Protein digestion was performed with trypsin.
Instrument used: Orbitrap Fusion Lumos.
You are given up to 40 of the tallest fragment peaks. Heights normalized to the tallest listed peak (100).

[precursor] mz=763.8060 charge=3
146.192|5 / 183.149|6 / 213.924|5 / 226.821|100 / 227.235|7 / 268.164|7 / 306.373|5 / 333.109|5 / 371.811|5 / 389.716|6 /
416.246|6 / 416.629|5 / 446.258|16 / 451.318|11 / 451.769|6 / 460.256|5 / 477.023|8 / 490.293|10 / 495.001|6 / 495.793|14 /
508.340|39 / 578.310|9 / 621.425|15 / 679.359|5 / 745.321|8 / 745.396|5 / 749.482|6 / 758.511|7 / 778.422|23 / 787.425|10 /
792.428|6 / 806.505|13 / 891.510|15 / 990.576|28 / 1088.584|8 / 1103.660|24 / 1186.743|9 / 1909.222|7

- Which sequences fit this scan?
  (+304.21)-GTN(+0.98)TVIVLPIGIGQLGK(+304.21) - 95%

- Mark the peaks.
  y2 508.340 | b7 990.576 | b8 1103.660 | b5 778.422 | y3 621.425 | b6 891.510 | y5 806.505 | y1 451.318 | y9 1186.743 | b3 578.310 | int(PIG) 268.164 | y4 749.482 | b4 679.359

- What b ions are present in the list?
  b3, b4, b5, b6, b7 and b8.

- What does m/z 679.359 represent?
  That's b4 at m/z 679.359, in other words the first 4 residues (GTNT), charge 1+.

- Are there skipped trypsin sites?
  Missed sites: 0.